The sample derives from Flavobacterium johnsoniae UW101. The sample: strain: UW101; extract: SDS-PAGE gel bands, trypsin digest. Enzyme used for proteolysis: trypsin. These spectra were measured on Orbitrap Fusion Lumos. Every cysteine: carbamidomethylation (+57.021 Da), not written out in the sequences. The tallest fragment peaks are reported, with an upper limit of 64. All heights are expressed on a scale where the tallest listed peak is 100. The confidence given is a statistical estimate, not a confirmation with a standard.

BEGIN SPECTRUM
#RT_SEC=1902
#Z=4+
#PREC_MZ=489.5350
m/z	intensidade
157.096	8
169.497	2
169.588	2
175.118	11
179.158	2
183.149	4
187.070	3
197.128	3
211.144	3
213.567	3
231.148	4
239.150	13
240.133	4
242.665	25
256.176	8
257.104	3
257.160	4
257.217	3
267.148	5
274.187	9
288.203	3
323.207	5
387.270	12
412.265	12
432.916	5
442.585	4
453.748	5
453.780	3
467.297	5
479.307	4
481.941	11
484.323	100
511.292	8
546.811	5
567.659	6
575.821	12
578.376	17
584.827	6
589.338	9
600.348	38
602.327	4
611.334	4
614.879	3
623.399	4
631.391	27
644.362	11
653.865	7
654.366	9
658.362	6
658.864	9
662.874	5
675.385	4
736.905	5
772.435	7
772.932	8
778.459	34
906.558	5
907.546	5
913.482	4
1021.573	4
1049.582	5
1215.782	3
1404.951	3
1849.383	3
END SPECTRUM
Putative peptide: GVVRPPKEGEKFFPLVR, 99%
PTMs: none
Elemental formula: C92H147N25O22
Calculated mass: 1954.1153 Da
Mass error: -2.2 ppm
Protein match: Transcription termination factor Rho (rho, A5FAW0)
Position in protein: 288-304
Taxon: Flavobacterium johnsoniae
Precursor neutral mass: 1954.111 Da
Order not shown by the fragments: G1-V2, V3-R4, G9-E10
Fragment annotation: 175.118 y1 | 274.187 y2 | 387.270 y3 | 484.323 y4 | 242.665 y4(2+) | 631.391 y5 | 778.459 y6 | 906.558 y7 | 453.780 y7(2+) | 546.811 y9(2+) | 611.334 y10(2+) | 675.385 y11(2+) | 772.435 y13(2+) | 600.348 y15(3+) | 157.096 b2 | 412.265 b4 | 1049.582 b10 | 589.338 b11(2+) | 662.874 b12(2+) | 256.176 y2-18 | 257.160 y2-17 | 467.297 y4-17 | 602.327 y10-18(2+) | 653.865 b12-18(2+) | 1021.573 a10 | 183.149 PL-28 internal | 187.070 EG internal | 211.144 PL internal | 323.207 PPK internal | 479.307 RPPK internal | 654.366 b12-18(2+)+i | 772.932 y13(2+)+i